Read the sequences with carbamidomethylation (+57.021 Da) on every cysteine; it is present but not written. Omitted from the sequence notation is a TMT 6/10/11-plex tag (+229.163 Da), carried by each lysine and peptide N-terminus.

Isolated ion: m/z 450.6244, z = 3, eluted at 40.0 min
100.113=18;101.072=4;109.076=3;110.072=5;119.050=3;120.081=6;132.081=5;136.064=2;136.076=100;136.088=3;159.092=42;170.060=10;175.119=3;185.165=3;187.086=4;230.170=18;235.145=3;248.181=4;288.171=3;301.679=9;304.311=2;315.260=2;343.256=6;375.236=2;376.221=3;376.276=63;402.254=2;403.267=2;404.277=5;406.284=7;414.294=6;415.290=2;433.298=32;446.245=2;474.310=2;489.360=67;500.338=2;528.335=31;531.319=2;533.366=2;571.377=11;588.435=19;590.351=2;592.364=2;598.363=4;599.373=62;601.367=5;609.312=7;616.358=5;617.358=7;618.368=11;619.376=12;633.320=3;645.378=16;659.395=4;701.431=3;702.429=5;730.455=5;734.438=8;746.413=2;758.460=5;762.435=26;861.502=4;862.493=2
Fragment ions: 376.28 = y(1), 489.36 = y(2), 588.44 = y(3), 343.26 = b(1), 414.29 = b(2), 528.34 = b(3), 599.37 = b(4), 762.44 = b(5), 861.50 = b(6), 315.26 = a(1), 500.34 = a(3), 571.38 = a(4), 734.44 = a(5), 376.22 = int(YVI), 136.08 = Imm-Y, 230.17 = whole tag
Top hit: IANAYVIK 99%
Formula: C58[13C]8H110N12[15N]2O15
Theoretical neutral mass: 1348.8484 Da
Precursor error: +2.2 ppm
Cleavages seen: 7 of 7
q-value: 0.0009
Protein match: Regulator of microtubule dynamics protein 1 (Rmdn1, Q4G069)
Location: 184-191
Protein's organism: Rattus norvegicus
Observed mass: 1348.851 Da
Order taken from the database: none

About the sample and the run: Taxon: Rattus norvegicus. Conditions of this sample: material: adenohypophysis; multiplexed conditions: negative control and GnRH (gonadorelin) treated. Enzyme: trypsin. Acquisition details: instrument Q Exactive HF, fragmentation HCD.